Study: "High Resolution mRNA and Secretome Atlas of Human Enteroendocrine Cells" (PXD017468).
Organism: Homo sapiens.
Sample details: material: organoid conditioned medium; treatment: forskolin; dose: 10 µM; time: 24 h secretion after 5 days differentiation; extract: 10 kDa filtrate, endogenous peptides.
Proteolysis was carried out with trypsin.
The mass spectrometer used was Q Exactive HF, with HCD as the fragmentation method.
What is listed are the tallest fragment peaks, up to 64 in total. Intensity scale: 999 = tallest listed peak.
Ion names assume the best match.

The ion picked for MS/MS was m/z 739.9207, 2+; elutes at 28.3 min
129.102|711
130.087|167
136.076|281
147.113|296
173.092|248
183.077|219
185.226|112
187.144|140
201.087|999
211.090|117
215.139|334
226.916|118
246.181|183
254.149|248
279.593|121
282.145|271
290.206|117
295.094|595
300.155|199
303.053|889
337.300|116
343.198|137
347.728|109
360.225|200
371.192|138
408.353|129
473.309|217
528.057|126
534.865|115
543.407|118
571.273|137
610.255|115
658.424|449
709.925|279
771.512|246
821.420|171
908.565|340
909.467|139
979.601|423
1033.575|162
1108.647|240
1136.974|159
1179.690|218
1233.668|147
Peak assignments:
147.113: y1 +K
246.181: y2 +V
360.225: y3 +N
473.309: y4 +L
658.424: y6 +GK
771.512: y7 +L
908.565: y8 +H
979.601: y9 +A
1108.647: y10 +E
1179.690: y11 +A
201.087: b2 +EA
300.155: b3 +V
371.192: b4 +A
571.273: b6 +EA
821.420: b8 +HL
1233.668: b12
129.102: y1-H2O
130.087: y1-NH3
343.198: y3-NH3
183.077: b2-H2O
282.145: b3-H2O
173.092: a2
Candidates, best first:
  EAVAEAHLGKLNVK, very high
Molecular formula: C65H111N19O20; Theoretical neutral mass: 1477.8253 Da; Share of listed intensity explained: 58%; Backbone bonds with an ion: 11 of 13; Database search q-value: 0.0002; Source protein: Adenosylhomocysteinase (AHCY, P23526); Protein positions: 392-405; Observed mass: 1477.827 Da; Cleavage: one end was not made by the enzyme; Order taken from the database: E1-A2, G9-K10